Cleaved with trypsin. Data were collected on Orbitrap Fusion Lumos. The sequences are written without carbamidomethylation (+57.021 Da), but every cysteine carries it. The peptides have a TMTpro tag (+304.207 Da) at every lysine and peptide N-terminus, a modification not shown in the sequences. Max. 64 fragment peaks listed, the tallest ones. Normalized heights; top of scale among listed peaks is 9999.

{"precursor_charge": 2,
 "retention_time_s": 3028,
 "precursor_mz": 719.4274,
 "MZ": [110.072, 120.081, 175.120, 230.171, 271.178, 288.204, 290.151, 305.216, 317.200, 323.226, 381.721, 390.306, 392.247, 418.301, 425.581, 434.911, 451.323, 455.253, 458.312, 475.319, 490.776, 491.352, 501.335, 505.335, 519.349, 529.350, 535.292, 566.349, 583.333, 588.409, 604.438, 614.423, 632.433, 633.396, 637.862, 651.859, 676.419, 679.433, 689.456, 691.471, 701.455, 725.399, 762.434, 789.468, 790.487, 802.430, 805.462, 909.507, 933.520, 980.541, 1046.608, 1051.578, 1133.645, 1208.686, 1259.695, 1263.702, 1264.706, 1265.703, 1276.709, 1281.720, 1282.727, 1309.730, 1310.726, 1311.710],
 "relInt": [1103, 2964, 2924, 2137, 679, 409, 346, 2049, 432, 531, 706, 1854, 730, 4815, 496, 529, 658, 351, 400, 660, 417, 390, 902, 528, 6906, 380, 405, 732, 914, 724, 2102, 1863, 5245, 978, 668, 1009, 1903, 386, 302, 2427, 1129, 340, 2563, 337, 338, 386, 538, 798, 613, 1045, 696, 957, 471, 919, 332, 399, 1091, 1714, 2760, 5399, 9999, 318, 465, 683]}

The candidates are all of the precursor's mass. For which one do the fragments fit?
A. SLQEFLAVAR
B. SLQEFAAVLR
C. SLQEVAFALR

Which one? B, SLQEFAAVLR.

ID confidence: confident
What each peak is:
- 175.120: y1
- 288.204: y2
- 458.312: y4
- 529.350: y5
- 676.419: y6
- 805.462: y7
- 933.520: y8
- 1046.608: y9
- 392.247: b1
- 505.335: b2
- 633.396: b3
- 762.434: b4
- 909.507: b5
- 980.541: b6
- 1051.578: b7
- 271.178: y2-17
- 290.151: int(FAA)
- 120.081: Imm-F
- 305.216: intact tag